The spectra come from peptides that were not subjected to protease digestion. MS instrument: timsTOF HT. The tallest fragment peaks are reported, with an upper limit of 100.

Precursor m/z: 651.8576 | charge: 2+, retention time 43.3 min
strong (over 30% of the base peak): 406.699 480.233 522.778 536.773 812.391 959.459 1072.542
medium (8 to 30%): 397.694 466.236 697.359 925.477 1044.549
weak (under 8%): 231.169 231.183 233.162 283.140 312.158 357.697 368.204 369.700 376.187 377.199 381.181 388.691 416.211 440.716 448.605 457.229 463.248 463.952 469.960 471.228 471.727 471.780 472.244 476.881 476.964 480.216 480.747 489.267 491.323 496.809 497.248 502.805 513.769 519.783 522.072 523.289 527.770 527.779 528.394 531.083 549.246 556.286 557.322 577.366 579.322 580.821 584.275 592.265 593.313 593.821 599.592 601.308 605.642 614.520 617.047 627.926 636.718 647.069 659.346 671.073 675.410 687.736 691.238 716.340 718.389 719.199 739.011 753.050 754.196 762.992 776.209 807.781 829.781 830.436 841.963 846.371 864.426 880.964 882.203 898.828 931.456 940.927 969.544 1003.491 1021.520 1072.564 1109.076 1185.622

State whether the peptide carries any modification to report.
No, none.

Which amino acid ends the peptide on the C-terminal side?
Valine, written V.

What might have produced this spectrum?
PNRESLDFLLV
Confidence: 0.99

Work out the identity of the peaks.
231.169 y2; 491.323 y4; 368.204 b3; 497.248 b4; 584.275 b5; 697.359 b6; 812.391 b7; 406.699 b7(2+); 959.459 b8; 480.233 b8(2+); 1072.542 b9; 536.773 b9(2+); 1185.622 b10; 593.313 b10(2+); 480.216 b4-NH3; 397.694 b7-H2O(2+); 471.228 b8-H2O(2+); 527.770 b9-H2O(2+); 556.286 a5; 1044.549 a9; 376.187 internal LDF; 489.267 internal LDFL; 471.727 b8-H2O(2+)+i

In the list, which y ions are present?
y2 and y4.

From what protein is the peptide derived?
Islet amyloid polypeptide (Iapp, P12968), residues 83 to 93.